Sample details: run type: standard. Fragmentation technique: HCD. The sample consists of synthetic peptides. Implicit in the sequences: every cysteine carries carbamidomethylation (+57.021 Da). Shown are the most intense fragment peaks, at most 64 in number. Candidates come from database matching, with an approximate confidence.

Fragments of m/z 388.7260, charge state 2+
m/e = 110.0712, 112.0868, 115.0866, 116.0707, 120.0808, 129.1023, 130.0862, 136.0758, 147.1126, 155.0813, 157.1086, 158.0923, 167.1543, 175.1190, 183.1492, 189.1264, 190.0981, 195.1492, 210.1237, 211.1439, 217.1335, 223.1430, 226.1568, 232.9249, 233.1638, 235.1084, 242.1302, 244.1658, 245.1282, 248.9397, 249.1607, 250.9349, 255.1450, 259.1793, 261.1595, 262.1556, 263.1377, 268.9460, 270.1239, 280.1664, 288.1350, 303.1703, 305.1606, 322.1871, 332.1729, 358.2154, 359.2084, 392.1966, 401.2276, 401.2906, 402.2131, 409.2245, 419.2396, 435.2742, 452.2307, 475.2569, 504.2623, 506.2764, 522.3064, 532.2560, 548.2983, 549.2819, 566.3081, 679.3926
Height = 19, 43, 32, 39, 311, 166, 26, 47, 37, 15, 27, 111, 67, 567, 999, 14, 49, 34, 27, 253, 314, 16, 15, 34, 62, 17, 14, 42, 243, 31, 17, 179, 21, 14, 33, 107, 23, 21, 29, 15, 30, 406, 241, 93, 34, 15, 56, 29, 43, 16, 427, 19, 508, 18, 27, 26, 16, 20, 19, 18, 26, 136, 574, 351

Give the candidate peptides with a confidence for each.
PLFPFR
Confidence: almost certain

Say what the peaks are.
112.09 [imm R-17], 120.08 [imm F], 157.11 [y1-18], 158.09 [y1-17], 175.12 [y1], 183.15 [a2], 211.14 [b2], 217.13 [internal FP-28], 233.16 [internal LF-28], 245.13 [internal FP], 261.16 [internal LF], 305.16 [y2-17], 322.19 [y2], 358.22 [b3], 392.20 [internal FPF], 401.23 [y3-18], 402.21 [y3-17], 419.24 [y3], 548.30 [y4-18], 549.28 [y4-17], 566.31 [y4], 679.39 [y5]

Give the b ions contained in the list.
b2 and b3.

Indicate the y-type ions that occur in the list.
y1, y2, y3, y4 and y5.

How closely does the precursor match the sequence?
Taking 388.7263 as the calculated m/z, the error equals -0.8 ppm.

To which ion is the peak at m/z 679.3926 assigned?
The peak at m/z 679.3926 is the ion y5, which here means the last 5 residues (LFPFR), charge 1+.